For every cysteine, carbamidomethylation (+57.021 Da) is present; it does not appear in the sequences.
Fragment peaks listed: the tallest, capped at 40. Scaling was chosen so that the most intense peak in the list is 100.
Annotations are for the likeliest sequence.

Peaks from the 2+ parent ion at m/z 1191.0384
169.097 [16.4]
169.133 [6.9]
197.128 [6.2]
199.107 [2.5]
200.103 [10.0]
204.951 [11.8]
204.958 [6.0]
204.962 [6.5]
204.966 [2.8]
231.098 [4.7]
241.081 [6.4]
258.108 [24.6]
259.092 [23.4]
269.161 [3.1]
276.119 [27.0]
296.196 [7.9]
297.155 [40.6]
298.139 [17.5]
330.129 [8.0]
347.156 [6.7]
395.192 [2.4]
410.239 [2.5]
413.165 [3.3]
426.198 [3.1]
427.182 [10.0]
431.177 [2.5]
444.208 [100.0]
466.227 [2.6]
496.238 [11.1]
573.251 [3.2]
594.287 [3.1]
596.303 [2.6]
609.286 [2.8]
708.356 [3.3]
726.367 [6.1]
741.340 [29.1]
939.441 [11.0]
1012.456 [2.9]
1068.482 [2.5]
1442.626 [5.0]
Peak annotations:
- y2, 276.12
- y3, 347.16
- y4, 444.21
- y5, 573.25
- y7, 741.34
- y9, 939.44
- y10, 1068.48
- b3, 330.13
- b4, 431.18
- b7, 726.37
- b14, 1442.63
- y2-H2O, 258.11
- y2-NH3, 259.09
- y4-H2O, 426.20
- y4-NH3, 427.18
- b4-H2O, 413.17
- b6-H2O, 609.29
- b7-H2O, 708.36
- internal PA, 169.10
- internal PV-CO, 169.13
- internal PV, 197.13
- internal TP, 199.11
- internal AQ, 200.10
- internal ET, 231.10
- internal PVV, 296.20
- internal PAQ, 297.16
- internal PAE, 298.14
- internal PAEP, 395.19
- internal PVVN, 410.24
- internal PAEPA, 466.23
- internal PTPAE, 496.24
- internal PAEPAQ, 594.29
- internal PVVNGE, 596.30
Interpretation: EAETPVVNGEASEEPTPAEPAQE [0.90]
Calculated monoisotopic mass: 2380.0554 Da
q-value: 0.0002
Measured neutral mass: 2380.062 Da

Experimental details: Peptides were produced with trypsin as the protease. The instrument used was Q Exactive.